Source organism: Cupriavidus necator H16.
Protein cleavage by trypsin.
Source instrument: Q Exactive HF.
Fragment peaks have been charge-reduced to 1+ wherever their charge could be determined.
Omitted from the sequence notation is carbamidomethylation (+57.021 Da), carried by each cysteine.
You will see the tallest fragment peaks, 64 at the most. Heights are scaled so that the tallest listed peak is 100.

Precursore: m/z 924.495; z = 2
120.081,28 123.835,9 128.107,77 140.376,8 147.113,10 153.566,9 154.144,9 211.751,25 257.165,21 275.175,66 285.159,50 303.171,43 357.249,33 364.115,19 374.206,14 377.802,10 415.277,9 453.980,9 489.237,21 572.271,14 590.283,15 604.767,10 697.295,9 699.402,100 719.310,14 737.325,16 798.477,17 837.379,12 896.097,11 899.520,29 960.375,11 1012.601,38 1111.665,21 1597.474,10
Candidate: [+42.0106]-LFADTM[+15.9949]VITVPASSPIK
Certainty: strong, 90%
Other possibilities: nothing close
Modifications: acetylation on the N-terminus and oxidation on M6; Calculated mass: 1846.9750 Da; Explained intensity: 79%; Backbone bonds with an ion: 11 of 16; Protein's organism: Cupriavidus necator; Measured neutral mass: 1846.975 Da
Fragment matches: 699.402: y7; 128.107: a1; 275.175: a2; 285.159: b2-H2O; 303.171: b2; 1012.601: y10; 357.249: y3; 899.520: y9; 120.081: imm. F; 1111.665: y11; 489.237: b4; 364.115: internal-DTM[+15.9949]; 798.477: y8; 737.325: b6; 590.283: b5; 719.310: b6-H2O; 572.271: b5-H2O; 374.206: b3; 147.113: y1